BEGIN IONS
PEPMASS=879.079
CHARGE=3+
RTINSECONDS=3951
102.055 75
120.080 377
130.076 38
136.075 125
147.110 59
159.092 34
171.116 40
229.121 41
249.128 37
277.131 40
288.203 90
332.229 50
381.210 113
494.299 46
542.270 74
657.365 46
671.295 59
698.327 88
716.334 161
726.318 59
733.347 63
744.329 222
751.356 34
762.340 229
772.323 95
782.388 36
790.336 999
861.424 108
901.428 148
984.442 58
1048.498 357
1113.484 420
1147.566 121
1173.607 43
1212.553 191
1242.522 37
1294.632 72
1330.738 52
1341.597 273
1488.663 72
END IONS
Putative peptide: VAAYHPETDEVEFVFDEYLYAK
Chance of being right: 99%
Modified residues: none
Precursor neutral mass: 2634.215 Da
Peak assignments: b(10) at 1113.48; F immonium at 120.08; y(8) at 1048.50; b(12) at 1341.60; b(11) at 1212.55; y(7) at 901.43; Y immonium at 136.08; y(9) at 1147.57; y(3) at 381.21; E immonium at 102.06; b(5) at 542.27; b(13) at 1488.66; y(10) at 1294.63; b(12)^2 at 671.30; y(1) at 147.11; b(9) at 984.44; y(4) at 494.30; y(5) at 657.37; b(2) at 171.12

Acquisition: The digestion used trypsin.